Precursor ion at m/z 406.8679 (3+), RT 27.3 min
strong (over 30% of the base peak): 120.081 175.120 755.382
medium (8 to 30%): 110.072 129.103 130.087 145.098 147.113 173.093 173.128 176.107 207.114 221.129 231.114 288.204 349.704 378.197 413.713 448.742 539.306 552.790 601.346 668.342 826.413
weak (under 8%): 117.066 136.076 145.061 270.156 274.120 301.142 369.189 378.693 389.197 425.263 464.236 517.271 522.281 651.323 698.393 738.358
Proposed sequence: GSFTASENHLR
Confidence: very high, 99%
PTMs: none
Chemical formula: C51H79N17O18
Precursor mass error: +2.4 ppm
Share of listed intensity explained: 64%
Backbone bonds with an ion: 8 of 10
From protein: Tumor necrosis factor receptor superfamily member 1A (TNFRSF1A, P19438)
Measured neutral mass: 1217.582 Da
Annotation: 120.081 is imm F; 755.382 is y6; 175.120 is y1; 110.072 is imm H; 539.306 is y4; 378.197 is y6++; 145.098 is int(TA-CO); 288.204 is y2; 826.413 is y7; 413.713 is y7++; 173.093 is int(TA); 425.263 is y3; 464.236 is y8++; 117.066 is a2; 738.358 is y6-NH3; 270.156 is y4++; 145.061 is b2; 369.189 is y6-H2O++; 651.323 is y5-NH3; 274.120 is b3-H2O; 522.281 is y4-NH3

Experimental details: Taxon: Homo sapiens. The technique used to fragment the peptides was HCD.